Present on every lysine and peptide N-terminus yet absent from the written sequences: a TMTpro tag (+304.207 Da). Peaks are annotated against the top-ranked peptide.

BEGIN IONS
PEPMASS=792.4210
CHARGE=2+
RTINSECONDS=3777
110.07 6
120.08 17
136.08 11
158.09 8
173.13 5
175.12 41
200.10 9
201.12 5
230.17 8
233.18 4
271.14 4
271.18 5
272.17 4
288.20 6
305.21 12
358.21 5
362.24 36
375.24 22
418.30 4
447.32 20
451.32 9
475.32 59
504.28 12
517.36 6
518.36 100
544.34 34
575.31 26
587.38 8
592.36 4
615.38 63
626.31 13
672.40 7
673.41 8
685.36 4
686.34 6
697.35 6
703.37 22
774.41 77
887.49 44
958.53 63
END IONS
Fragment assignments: 175.12 y1 +R, 288.20 y2 +L, 375.24 y3 +S, 504.28 y4 +E, 575.31 y5 +A, 703.37 y6 +Q, 774.41 y7 +A, 887.49 y8 +I, 958.53 y9 +A, 362.24 b1 +G, 475.32 b2 +L, 626.31 b3 +C(triox), 697.35 b4 +A, 158.09 y1-NH3, 271.18 y2-NH3, 358.21 y3-NH3, 685.36 y6-H2O, 686.34 y6-NH3, 447.32 a2, 173.13 int SL-CO, 200.10 int AQ, 201.12 int SL, 271.14 int AQA, 305.21 whole tag
ID: GLC(triox)AIAQAESLR
Confidence: 0.90
Alternative assignments: none close
Modifications: trioxidation on C3; Formula: C59[13C]7H115N17[15N]2O23S; Error: -2.2 ppm; Share of listed intensity explained: 64%; From protein: Small ribosomal subunit protein uS3 (RPS3, P23396); Protein positions: 95-106

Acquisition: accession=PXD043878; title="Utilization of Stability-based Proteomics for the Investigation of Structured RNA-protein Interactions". The specimen is from Homo sapiens. Sample details: strain: LNCaP; material: nuclear lysate. Protease: trypsin. The instrument in this experiment was Orbitrap Exploris 480; ions were fragmented by HCD.